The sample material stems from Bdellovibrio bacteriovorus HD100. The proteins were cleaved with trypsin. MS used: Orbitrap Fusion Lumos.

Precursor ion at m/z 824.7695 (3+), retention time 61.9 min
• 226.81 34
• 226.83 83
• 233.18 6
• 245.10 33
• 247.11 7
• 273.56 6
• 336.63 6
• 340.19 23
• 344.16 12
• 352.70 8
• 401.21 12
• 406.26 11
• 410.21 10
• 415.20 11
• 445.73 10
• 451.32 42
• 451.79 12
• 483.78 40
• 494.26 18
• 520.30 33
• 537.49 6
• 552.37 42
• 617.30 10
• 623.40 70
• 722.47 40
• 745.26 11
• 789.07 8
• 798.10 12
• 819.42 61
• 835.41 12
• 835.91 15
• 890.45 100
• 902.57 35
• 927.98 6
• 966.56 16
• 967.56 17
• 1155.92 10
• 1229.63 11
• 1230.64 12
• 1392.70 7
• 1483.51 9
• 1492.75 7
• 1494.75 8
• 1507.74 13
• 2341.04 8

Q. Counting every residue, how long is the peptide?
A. The peptide has 17 residues.

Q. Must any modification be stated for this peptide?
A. Yes. On the peptide: a TMTpro tag on the N-terminus, oxidation on M13 and a TMTpro tag on K17.

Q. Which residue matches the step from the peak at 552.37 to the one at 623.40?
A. The spacing comes out at 71.03. That corresponds to alanine (A), residue mass 71.04.

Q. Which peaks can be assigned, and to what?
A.
  451.32 y1 +K[+304.2071]
  552.37 y2 +T
  623.40 y3 +A
  722.47 y4 +V
  966.56 y6 +PM[+15.9949]
  483.78 y6²⁺
  406.26 b1 +[+304.2071]-T
  520.30 b2 +N
  819.42 b5 +PSD
  890.45 b6 +A
  1229.63 b9 +PLE
  1392.70 b10 +Y
  902.57 y6-CH4SO
  451.79 y6-CH4SO²⁺
  245.10 internal-PM[+15.9949]
  247.11 internal-M[+15.9949]V
  340.19 internal-PLE
  344.16 internal-PM[+15.9949]V
  415.20 internal-PM[+15.9949]VA
  617.30 internal-PLEYN
  967.56 y6 M+1
  1230.64 b9 M+1

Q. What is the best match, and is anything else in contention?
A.
1. [+304.2071]-TNPSDAPLEYNPM[+15.9949]VATK[+304.2071]	almost certain, 99%

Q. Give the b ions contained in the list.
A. b1, b2, b5, b6, b9 and b10.

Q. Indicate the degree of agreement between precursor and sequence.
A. Error +0.1 ppm vs. calculated m/z 824.7694.